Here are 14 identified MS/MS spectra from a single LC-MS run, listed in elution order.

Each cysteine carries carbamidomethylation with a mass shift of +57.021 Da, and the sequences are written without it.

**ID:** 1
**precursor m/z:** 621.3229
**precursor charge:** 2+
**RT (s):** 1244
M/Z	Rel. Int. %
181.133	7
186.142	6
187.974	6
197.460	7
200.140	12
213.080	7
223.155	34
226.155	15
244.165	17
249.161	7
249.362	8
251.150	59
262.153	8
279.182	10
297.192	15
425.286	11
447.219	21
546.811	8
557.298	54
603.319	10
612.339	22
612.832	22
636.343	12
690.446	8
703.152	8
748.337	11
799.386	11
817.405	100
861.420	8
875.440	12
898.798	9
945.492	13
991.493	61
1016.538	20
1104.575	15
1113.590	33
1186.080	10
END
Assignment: HLGPSNPASHPK - 0.90
Mods: none
Molecular formula: C54H84N18O16
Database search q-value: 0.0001
Source protein: Uncharacterized protein (CTHT_0043190, G0SAR2)
Residues whose order the peaks leave open: G3-N6, P7-S9, P11-K12
Peak identities:
mz,ion
223.155,a2
226.155,y2-H2O
244.165,y2
251.150,b2
636.343,y6
861.420,b9
991.493,y10
1104.575,y11

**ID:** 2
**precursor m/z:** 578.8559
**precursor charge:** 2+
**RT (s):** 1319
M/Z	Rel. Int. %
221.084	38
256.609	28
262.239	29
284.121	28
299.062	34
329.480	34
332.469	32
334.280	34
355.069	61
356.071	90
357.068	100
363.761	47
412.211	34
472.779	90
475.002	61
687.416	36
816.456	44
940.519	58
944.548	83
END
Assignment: LVKEGEVVKR - 0.90
Mods: none
Molecular formula: C51H93N15O15
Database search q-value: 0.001
Source protein: ATP synthase subunit alpha (CTHT_0073120, G0SHR7)
Residues whose order the peaks leave open: L1-V2, G5-R10
Peak identities:
mz,ion
472.779,y8 2+
687.416,y6
816.456,y7
944.548,y8

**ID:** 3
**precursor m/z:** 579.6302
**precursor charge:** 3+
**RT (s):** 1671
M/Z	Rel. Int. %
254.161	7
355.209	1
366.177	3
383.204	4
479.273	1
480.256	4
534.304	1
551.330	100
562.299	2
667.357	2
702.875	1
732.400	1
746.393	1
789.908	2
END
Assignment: ASSSASDLASKATQGLSR - 0.90
Mods: none
Molecular formula: C69H121N23O29
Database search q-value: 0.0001
Source protein: ATP synthase-like protein (CTHT_0058350, G0SCT4)
Residues whose order the peaks leave open: A1-S2, S6-K11, A12-R18
Peak identities:
mz,ion
667.357,y13 2+
702.875,y14 2+
732.400,y7
746.393,y15 2+
789.908,y16 2+

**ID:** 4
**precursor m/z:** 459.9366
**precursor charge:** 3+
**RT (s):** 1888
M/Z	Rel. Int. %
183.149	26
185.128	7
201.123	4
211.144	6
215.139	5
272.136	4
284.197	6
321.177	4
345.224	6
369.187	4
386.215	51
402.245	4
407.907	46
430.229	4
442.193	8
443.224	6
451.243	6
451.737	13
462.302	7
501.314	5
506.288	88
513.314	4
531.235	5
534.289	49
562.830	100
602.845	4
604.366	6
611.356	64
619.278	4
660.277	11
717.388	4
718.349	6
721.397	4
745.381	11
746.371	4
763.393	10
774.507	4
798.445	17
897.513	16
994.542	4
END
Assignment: GVPIGRPAEVNLR - 0.99
Mods: none
Molecular formula: C60H104N20O17
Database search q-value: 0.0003
Source protein: SURF1-like protein (CTHT_0013070, G0S1C1)
Residues whose order the peaks leave open: G1-V2, G5-R6, P7-E9, N11-R13
Peak identities:
mz,ion
183.149,internal-PI-CO
211.144,internal-PI
402.245,y3
407.907,y11 3+
501.314,y4
506.288,y9 2+
562.830,y10 2+
602.845,y11-NH3 2+
611.356,y11 2+
798.445,y7
994.542,y9-NH3

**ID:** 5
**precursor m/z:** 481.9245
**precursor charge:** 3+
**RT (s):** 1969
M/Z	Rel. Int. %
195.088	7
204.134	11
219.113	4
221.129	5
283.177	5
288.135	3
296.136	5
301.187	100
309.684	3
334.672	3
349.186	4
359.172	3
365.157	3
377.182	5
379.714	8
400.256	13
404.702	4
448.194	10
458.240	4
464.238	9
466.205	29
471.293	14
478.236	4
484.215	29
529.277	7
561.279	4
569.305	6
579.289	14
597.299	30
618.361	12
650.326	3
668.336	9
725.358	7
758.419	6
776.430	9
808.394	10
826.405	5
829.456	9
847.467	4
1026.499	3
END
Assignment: HGTSTLAGTFAVPGK - 0.99
Mods: none
Molecular formula: C64H102N18O20
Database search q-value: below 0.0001
Source protein: Putative lipid-binding protein (CTHT_0056130, G0SC68)
Residues whose order the peaks leave open: H1-G2, S4-T5, G14-K15
Peak identities:
mz,ion
195.088,b2
204.134,y2
219.113,internal-FA
283.177,y3-H2O
296.136,b3
301.187,y3
309.684,y6 2+
334.672,b7 2+
365.157,b4-H2O
377.182,internal-AGTF
379.714,y8-H2O 2+
400.256,y4
404.702,b9-H2O 2+
466.205,b5-H2O
471.293,y5
478.236,b10-H2O 2+
484.215,b5
569.305,a6
579.289,b6-H2O
597.299,b6
618.361,y6
650.326,b7-H2O
668.336,b7
725.358,b8
758.419,y8-H2O
776.430,y8
808.394,b9-H2O
826.405,b9
829.456,y9-H2O
847.467,y9
1026.499,b11-H2O

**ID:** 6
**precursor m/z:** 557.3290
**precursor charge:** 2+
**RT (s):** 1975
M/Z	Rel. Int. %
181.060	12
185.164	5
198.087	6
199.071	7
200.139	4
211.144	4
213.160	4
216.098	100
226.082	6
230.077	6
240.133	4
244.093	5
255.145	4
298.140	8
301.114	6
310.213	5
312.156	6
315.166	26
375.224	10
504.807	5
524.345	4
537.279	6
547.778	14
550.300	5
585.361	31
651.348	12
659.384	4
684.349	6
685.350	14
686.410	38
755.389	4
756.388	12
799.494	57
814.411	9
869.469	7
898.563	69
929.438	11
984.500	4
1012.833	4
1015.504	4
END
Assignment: SQVITPIVEK - 0.99
Mods: none
Molecular formula: C50H88N12O16
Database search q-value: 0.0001
Source protein: TOG domain-containing protein (CTHT_0020330, G0S3A7)
Residues whose order the peaks leave open: S1-Q2, P6-I7, V8-K10
Peak identities:
mz,ion
185.164,internal-VI-CO
198.087,b2-H2O
199.071,b2-NH3
211.144,internal-PI
213.160,internal-VI
216.098,b2
298.140,b3-NH3
310.213,internal-PIV
315.166,b3
375.224,y3
504.807,y9-H2O 2+
585.361,y5
686.410,y6
799.494,y7
898.563,y8

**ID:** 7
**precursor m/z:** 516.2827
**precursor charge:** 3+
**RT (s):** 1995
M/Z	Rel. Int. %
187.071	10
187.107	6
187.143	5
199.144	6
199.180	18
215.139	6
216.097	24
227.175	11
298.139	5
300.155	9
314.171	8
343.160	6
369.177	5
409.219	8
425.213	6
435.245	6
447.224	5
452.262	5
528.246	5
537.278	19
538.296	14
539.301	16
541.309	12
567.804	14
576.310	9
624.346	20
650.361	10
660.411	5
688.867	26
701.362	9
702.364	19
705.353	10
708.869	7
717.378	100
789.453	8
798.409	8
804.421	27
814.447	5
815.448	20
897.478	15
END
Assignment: LGEINRDVIQAYR - 0.99
Mods: none
Molecular formula: C67H111N21O21
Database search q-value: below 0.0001
Source protein: Mitochondrial-processing peptidase subunit alpha (CTHT_0026780, G0S6M9)
Residues whose order the peaks leave open: N5-D7, A11-R13
Peak identities:
mz,ion
187.071,internal-GE
300.155,b3
409.219,y3
537.278,y4
567.804,y9 2+
624.346,y10 2+
650.361,y5
688.867,y11 2+
708.869,y12-NH3 2+
717.378,y12 2+
798.409,b7
897.478,b8

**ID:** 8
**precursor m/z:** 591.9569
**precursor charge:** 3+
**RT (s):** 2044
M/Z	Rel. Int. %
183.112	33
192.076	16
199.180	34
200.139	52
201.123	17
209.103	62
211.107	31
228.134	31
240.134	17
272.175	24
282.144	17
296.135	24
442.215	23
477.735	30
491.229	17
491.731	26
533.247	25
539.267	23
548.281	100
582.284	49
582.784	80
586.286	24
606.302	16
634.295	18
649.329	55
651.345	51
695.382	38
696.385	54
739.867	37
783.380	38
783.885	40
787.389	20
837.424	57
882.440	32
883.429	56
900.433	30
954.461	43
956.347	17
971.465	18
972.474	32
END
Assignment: AHSPSEAEKWYEALR - 0.90
Mods: none
Molecular formula: C79H116N22O25
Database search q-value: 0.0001
Source protein: PH domain-containing protein (CTHT_0043960, G0S8Z2)
Residues whose order the peaks leave open: A1-H2, P4-K9, Y11-R15
Peak identities:
mz,ion
209.103,b2
296.135,b3
539.267,y8-NH3 2+
586.286,parent-NH3 3+
651.345,y5
739.867,y12 2+
783.380,y13 2+
783.885,y13 2+ iso1
837.424,y6

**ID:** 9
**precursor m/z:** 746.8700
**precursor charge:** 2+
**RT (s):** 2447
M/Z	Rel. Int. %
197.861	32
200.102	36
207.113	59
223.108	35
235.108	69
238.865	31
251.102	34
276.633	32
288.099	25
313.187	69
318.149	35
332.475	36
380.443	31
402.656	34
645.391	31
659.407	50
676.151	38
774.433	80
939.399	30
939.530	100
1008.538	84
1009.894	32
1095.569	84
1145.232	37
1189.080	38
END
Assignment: FSYSSFDAGATVLK - 0.90
Mods: none
Molecular formula: C69H101N15O22
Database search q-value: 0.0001
Source protein: SUN domain-containing protein (CTHT_0022550, G0S4E7)
Residues whose order the peaks leave open: F1-S2, S5-F6, A8-K14
Peak identities:
mz,ion
200.102,internal-AGA
207.113,a2
235.108,b2
659.407,y7
774.433,y8
1008.538,y10
1095.569,y11

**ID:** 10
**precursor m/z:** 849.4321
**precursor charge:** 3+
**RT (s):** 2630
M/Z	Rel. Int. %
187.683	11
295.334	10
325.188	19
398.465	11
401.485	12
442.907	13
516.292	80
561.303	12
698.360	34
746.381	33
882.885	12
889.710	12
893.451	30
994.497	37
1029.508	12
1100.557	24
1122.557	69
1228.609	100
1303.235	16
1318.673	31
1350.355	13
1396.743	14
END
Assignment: AVYNLHPSFAQPVQTFTEPPFR - 0.90
Mods: none
Molecular formula: C120H172N30O32
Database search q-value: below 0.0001
Source protein: YEATS domain-containing protein (CTHT_0026540, G0S6K5)
Residues whose order the peaks leave open: A1-L5, P7-F9, P12-V13, T17-E18, P19-R22
Peak identities:
mz,ion
325.188,internal-QPV
516.292,y4
561.303,b5
698.360,b6
746.381,y6
893.451,y7
994.497,y8
1029.508,b9
1100.557,b10
1122.557,y9
1228.609,b11
1318.673,y11

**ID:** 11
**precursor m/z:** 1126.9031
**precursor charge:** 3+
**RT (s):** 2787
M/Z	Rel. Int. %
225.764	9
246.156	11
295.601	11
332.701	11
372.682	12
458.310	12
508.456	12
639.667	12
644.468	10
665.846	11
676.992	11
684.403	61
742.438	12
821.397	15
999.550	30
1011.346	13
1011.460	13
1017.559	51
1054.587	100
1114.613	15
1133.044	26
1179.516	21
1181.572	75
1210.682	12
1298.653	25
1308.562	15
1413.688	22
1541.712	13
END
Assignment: LKDEFIASLPPPTDELAQDDEPSSVPELVAR - 0.90
Mods: none
Molecular formula: C149H236N36O53
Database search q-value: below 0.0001
Source protein: Fatty acid synthase subunit beta (CTHT_0037750, G0S867)
Residues whose order the peaks leave open: L1-L9, P11-Q18, D20-E21, P22-V25, P26-E27, L28-V29, A30-R31
Peak identities:
mz,ion
246.156,y2
458.310,y4
684.403,y6
999.550,b9-H2O
1017.559,b9
1054.587,y10
1114.613,b10
1133.044,y21 2+
1181.572,y22 2+
1298.653,y12
1413.688,y13

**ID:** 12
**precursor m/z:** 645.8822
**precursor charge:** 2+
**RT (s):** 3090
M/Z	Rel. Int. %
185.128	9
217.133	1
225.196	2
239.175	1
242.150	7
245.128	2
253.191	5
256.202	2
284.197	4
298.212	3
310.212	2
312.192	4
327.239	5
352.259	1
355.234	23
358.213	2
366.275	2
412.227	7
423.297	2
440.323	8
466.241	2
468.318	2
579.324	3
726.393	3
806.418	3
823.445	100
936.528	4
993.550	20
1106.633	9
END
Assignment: ALLGIPFLYQR - 0.99
Mods: none
Molecular formula: C63H99N15O14
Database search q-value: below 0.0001
Source protein: Altered inheritance of mitochondria protein 24, mitochondrial (CTHT_0050020, G0SBE8)
Residues whose order the peaks leave open: A1-L2, Y9-R11
Peak identities:
mz,ion
185.128,b2
217.133,internal-PF-CO
245.128,internal-PF
284.197,internal-LLG
298.212,b3
327.239,a4
355.234,b4
358.213,internal-IPF
412.227,y6 2+
440.323,a5
466.241,y3
468.318,b5
579.324,y4
726.393,y5
806.418,y6-NH3
823.445,y6
936.528,y7
993.550,y8
1106.633,y9

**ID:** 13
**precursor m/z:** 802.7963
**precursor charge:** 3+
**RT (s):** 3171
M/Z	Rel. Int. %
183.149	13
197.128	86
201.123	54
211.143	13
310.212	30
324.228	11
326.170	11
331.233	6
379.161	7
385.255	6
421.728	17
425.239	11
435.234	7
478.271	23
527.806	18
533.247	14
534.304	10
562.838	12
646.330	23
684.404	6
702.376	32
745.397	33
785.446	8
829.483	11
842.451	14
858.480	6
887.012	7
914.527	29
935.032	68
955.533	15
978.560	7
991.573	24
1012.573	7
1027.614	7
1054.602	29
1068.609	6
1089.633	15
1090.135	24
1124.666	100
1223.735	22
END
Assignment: DIPVIPNPSHIVPILVGNAELAK - 0.99
Mods: none
Molecular formula: C111H184N28O31
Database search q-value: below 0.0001
Source protein: 5-aminolevulinate synthase, mitochondrial (CTHT_0024010, G0S542)
Residues whose order the peaks leave open: D1-I2, P6-N7, P8-I11, L15-V16, G17-E20, L21-K23
Peak identities:
mz,ion
183.149,internal-IP-CO
197.128,internal-PV
201.123,a2
211.143,internal-IP
310.212,internal-IPV
324.228,internal-PIL
326.170,b3
331.233,y3
425.239,b4
435.234,internal-PSHI
533.247,internal-PNPSH
534.304,internal-PSHIV
562.838,y11 2+
646.330,internal-PNPSHI
702.376,y7
829.483,y16 2+
914.527,y9
935.032,y18 2+
991.573,y19 2+
1027.614,y10
1089.633,y21 2+
1090.135,y21 2+ iso1
1124.666,y11
1223.735,y12

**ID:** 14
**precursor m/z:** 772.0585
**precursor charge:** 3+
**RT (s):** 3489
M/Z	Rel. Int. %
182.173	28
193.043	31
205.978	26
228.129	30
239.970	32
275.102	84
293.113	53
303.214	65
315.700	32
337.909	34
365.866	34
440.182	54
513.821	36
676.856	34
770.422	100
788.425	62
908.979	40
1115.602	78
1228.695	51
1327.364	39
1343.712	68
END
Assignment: (ac)-SYFFSTPVDIDIVLADADKR - 0.90
Mods: acetylation on the N-terminus
Molecular formula: C106H160N24O34
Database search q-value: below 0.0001
Source protein: Vacuolar protein sorting-associated protein 26-like protein (CTHT_0009750, G0S0E6)
Residues whose order the peaks leave open: S1-Y2, F4-T6, P7-V8, D11-V13, L14-D18, K19-R20
Peak identities:
mz,ion
275.102,b2-H2O
293.113,b2
303.214,y2
440.182,b3
770.422,y14 2+
788.425,y7
1115.602,y10
1228.695,y11
1343.712,y12

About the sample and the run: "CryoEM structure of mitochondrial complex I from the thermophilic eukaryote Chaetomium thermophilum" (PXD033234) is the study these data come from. organism=Thermochaetoides thermophila. Conditions of this sample: material: purified mitochondrial complex I. enzyme=trypsin. Instrument used: Orbitrap Fusion Lumos. Fragmentation used: HCD.